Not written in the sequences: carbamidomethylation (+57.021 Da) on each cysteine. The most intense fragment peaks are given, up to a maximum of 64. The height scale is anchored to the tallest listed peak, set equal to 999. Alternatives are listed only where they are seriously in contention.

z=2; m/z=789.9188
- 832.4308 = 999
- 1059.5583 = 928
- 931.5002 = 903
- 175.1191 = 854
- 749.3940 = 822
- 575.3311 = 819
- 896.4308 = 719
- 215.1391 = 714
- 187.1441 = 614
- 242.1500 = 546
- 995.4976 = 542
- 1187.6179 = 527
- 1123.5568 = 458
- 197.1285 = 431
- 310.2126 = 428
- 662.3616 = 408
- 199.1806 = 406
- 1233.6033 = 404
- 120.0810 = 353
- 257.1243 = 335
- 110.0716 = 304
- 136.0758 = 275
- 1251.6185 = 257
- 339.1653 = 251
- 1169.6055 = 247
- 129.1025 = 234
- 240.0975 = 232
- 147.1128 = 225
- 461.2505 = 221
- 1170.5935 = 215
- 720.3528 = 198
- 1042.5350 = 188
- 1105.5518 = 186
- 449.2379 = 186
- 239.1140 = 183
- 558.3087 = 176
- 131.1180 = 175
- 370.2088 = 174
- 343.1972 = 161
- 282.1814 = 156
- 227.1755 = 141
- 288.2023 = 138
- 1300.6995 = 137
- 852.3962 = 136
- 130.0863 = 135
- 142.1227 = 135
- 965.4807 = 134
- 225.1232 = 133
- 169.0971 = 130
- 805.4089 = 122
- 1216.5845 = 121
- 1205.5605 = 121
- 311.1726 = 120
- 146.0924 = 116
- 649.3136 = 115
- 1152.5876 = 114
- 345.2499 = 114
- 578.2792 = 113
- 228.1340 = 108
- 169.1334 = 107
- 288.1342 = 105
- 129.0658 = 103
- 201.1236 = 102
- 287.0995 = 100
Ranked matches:
1. LTIQQVM[Oxidation]SSPW[Trp->Kynurenin]IR, fairly high, 90%
Molecular formula: C69H115N19O21S | Bond coverage: 10 of 12 | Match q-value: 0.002 | Precursor neutral mass: 1577.823 Da
Identified fragments: 175.1191 y1, 187.1441 a2, 197.1285 b2-H2O, 215.1391 b2, 228.1340 int. QV, 242.1500 int. IQ, 257.1243 int. QQ, 288.1342 int. PW[Trp->Kynurenin], 288.2023 y2, 310.2126 b3-H2O, 343.1972 int. TIQ, 370.2088 int. IQQ, 461.2505 y3-NH3, 558.3087 y4-NH3, 575.3311 y4, 662.3616 y5, 749.3940 y6, 832.4308 y7-CH4SO, 896.4308 y7, 931.5002 y8-CH4SO, 995.4976 y8, 1059.5583 y9-CH4SO, 1105.5518 y9-H2O, 1123.5568 y9, 1187.6179 y10-CH4SO, 1233.6033 y10-H2O, 1251.6185 y10, 1300.6995 y11-CH4SO

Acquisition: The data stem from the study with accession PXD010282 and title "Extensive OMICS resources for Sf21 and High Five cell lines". The study's record names Spodoptera frugiperda and Trichoplusia ni. Sample conditions: strain: Sf21; material: cells; extract: tryptic peptides, high pH reversed-phase prefractionated; method: MaxQuant Andromeda peak list, HCD FTMS. Digest: trypsin. Processing: isotope clusters collapsed and converted to charge 1; other peaks left as measured.